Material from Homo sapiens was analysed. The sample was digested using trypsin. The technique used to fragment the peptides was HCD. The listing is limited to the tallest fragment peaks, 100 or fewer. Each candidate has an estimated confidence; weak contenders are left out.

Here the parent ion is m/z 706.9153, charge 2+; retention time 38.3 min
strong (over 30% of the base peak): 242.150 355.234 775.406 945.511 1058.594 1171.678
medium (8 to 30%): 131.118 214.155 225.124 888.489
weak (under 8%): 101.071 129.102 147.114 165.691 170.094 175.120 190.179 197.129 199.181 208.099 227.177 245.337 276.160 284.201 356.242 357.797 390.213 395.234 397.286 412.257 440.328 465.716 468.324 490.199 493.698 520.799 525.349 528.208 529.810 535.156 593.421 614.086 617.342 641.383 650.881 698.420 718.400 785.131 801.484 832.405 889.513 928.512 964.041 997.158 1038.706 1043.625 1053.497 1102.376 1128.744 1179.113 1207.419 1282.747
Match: IQIIGLGTQVSQR, probability 99%
Modified residues: none; Molecular formula: C61H109N19O19; Monoisotopic mass: 1411.8147 Da; Mass error: +0.9 ppm; Intensity explained: 79%; Cleavages seen: 8 of 12; Protein: Intermembrane lipid transfer protein VPS13C (VPS13C, Q709C8); Measured neutral mass: 1411.816 Da
Fragment assignments: 242.150 b2, 945.511 y9, 1058.594 y10, 1171.678 y11, 775.406 y7, 355.234 b3, 888.489 y8, 225.124 b2-NH3, 214.155 a2, 199.181 int II-CO, 412.257 int QIIG, 390.213 y3, 617.342 y5, 525.349 b5, 175.120 y1, 101.071 imm. Q, 227.177 int II, 529.810 y10^2, 468.324 b4, 520.799 y10-H2O^2